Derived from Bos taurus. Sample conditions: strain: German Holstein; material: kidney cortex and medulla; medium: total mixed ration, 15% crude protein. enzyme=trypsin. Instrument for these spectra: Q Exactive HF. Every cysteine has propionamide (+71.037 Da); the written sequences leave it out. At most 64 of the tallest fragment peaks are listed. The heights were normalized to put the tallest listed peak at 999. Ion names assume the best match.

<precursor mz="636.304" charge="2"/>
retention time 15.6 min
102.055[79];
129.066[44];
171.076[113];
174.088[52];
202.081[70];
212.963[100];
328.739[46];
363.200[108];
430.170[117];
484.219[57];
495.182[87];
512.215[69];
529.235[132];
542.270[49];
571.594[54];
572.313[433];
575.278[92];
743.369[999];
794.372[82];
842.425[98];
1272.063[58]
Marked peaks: 363.200 (y3 +STR); 575.278 (y5 +PD); 743.369 (y7 +PA); 842.425 (y8 +V); 202.081 (b2 +NS); 430.170 (b5 +GGN); 529.235 (b6 +V); 794.372 (b9 +PAP); 512.215 (b6-NH3); 174.088 (a2)
Matches:
- NSGGNVPAPDSTR	99%
Theoretical neutral mass: 1270.5902 Da | Share of listed intensity explained: 62% | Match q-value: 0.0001 | Taxon: Bos taurus | Measured neutral mass: 1270.593 Da | Stretches of unproven order: N1-S2, G3-N5, P7-A8, S11-R13